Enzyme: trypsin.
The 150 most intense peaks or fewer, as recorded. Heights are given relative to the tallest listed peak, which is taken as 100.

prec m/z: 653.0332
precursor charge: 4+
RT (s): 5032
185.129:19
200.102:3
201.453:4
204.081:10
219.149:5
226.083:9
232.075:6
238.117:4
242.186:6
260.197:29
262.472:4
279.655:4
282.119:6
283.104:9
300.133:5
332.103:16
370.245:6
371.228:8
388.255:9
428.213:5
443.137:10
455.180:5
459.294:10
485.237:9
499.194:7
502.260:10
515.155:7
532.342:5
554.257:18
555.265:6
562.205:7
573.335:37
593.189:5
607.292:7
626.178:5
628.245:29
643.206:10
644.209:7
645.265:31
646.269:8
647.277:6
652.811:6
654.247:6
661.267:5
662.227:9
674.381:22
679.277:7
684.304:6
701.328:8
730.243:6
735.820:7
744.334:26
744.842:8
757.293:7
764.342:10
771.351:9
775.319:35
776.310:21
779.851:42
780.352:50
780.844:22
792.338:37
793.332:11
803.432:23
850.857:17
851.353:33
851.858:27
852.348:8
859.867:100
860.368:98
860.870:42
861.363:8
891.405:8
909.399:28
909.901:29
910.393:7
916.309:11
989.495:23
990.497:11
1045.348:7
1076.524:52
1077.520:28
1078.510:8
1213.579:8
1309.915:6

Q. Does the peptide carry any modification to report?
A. Yes - carbamidomethylation on C6, carbamidomethylation on C9 and carbamidomethylation on C11.

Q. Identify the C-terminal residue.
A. Lysine, K.

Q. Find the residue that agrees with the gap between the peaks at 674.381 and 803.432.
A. Delta = 129.051; match: glutamate (E) (residue mass 129.043).

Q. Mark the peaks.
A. 260.197 -> y2; 388.255 -> y3; 459.294 -> y4; 573.335 -> y5; 674.381 -> y6; 803.432 -> y7; 989.495 -> y9; 1076.524 -> y10; 1213.579 -> y11; 607.292 -> y11++; 744.334 -> y13++; 779.851 -> y14++; 859.867 -> y15++; 909.399 -> y16++; 185.129 -> b2; 428.213 -> b4; 485.237 -> b5; 645.265 -> b6; 792.338 -> b7; 891.405 -> b8; 242.186 -> y2-H2O; 370.245 -> y3-H2O; 371.228 -> y3-NH3; 735.820 -> y13-NH3++; 850.857 -> y15-H2O++; 851.353 -> y15-NH3++; 628.245 -> b6-NH3; 775.319 -> b7-NH3; 764.342 -> a7; 200.102 -> internal AQ; 204.081 -> internal C[Carbamidomethyl]A-CO; 232.075 -> internal C[Carbamidomethyl]A; 282.119 -> internal HSG; 332.103 -> internal NGC[Carbamidomethyl]; 646.269 -> b6 iso1; 647.277 -> b6 iso2; 744.842 -> y13++ iso1; 780.352 -> y14++ iso1; 851.858 -> y15-NH3++ iso1; 860.368 -> y15++ iso1; 860.870 -> y15++ iso2; 909.901 -> y16++ iso1; 990.497 -> y9 iso1; 1077.520 -> y10 iso1

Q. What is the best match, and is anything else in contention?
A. ALENGC[Carbamidomethyl]FVC[Carbamidomethyl]AC[Carbamidomethyl]NHSGEETNAQLK - 0.99

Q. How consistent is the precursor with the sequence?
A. That is an error of -2.6 ppm, since the calculated m/z is 653.0349.

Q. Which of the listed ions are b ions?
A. b2, b4, b5, b6, b7 and b8.

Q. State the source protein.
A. Carbon-nitrogen hydrolase family protein (HGK51_01585, A0ABD7CB51, Helicobacter pylori), residues 208 to 230; the same sequence is also encoded elsewhere (other genes: 19).